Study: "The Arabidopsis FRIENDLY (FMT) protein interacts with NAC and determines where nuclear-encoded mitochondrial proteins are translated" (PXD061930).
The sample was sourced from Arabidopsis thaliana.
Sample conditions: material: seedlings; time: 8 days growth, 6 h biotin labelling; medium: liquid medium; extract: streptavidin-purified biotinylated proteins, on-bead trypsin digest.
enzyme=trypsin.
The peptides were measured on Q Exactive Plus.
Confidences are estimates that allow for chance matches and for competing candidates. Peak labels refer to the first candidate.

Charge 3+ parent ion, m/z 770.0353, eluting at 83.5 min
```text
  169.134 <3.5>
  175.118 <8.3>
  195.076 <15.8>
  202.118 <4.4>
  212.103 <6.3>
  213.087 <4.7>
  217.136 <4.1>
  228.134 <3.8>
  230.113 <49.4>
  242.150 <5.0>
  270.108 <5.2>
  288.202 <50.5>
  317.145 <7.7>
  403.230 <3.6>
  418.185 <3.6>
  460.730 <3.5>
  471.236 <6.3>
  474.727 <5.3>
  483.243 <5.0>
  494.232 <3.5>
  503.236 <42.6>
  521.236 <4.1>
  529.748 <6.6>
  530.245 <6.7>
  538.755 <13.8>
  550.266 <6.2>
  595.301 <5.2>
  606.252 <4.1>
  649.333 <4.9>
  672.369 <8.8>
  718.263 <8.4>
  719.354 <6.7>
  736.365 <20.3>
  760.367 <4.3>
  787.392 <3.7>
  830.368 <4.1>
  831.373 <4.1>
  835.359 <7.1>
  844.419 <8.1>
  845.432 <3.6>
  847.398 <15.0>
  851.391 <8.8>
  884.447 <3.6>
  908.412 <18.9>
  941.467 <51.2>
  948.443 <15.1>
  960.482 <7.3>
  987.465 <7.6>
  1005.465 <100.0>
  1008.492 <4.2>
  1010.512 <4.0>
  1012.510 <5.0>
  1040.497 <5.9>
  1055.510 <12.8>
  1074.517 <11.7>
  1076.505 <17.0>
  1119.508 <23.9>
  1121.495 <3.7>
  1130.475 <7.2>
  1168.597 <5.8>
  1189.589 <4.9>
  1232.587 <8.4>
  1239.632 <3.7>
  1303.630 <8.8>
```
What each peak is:
175.118 y1
288.202 y2
403.230 y3
202.118 y3(2+)
550.266 y4
649.333 y5
736.365 y6
851.391 y7
908.412 y8
1005.465 y9
503.236 y9(2+)
1119.508 y10
1232.587 y11
230.113 b2
317.145 b3
835.359 b8
418.185 b8(2+)
948.443 b9
474.727 b9(2+)
1076.505 b10
538.755 b10(2+)
1189.589 b11
595.301 b11(2+)
1303.630 b12
672.369 y6-CH4SO
787.392 y7-CH4SO
844.419 y8-CH4SO
941.467 y9-CH4SO
471.236 y9-CH4SO(2+)
494.232 y9-H2O(2+)
1055.510 y10-CH4SO
1168.597 y11-CH4SO
212.103 b2-H2O
213.087 b2-NH3
884.447 b9-CH4SO
1012.510 b10-CH4SO
529.748 b10-H2O(2+)
530.245 b10-NH3(2+)
1239.632 b12-CH4SO
228.134 LN internal
242.150 LQ internal
270.108 PGD internal
Best hit: TQSGGKM(ox)ELQLNPGDSVM(ox)DIR (very strong, 99%)
Modified residues: oxidation on M7 and oxidation on M18
Calculated mass: 2307.0835 Da
Precursor error: +0.2 ppm
Explained intensity: 81%
Bond coverage: 15 of 20
Order taken from the database: T1-Q2, G4-E8